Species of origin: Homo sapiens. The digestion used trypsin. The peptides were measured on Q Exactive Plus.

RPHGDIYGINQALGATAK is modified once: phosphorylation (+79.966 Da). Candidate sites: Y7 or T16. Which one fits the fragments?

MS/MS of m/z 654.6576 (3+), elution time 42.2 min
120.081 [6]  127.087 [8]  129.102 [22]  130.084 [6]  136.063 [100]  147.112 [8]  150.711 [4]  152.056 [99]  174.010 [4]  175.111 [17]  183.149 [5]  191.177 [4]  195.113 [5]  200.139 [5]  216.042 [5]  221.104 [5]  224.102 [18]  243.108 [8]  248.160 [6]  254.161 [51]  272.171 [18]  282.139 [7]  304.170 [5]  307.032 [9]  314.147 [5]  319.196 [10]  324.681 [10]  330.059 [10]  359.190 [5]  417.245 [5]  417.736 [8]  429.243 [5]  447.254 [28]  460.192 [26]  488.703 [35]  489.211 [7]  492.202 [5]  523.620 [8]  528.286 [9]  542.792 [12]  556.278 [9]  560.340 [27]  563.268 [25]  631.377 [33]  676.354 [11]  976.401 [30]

RPHGDIY(ph)GINQALGATAK, modified at Y7. Take b8++ at 488.703, y7 at 631.377 and b8 at 976.401: this evidence fits Y7 and not T16.

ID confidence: confident
Marked peaks:
129.10: y1-H2O
130.08: y1-NH3
147.11: y1
200.14: y2-H2O
216.04: Y(ph) immonium
243.11: int. NQ
254.16: b2
282.14: b5++
314.15: int. NQA
319.20: y3
429.24: y5-H2O
447.25: y5
460.19: b7++
488.70: b8++
560.34: y6
563.27: b5
631.38: y7
676.35: b6
976.40: b8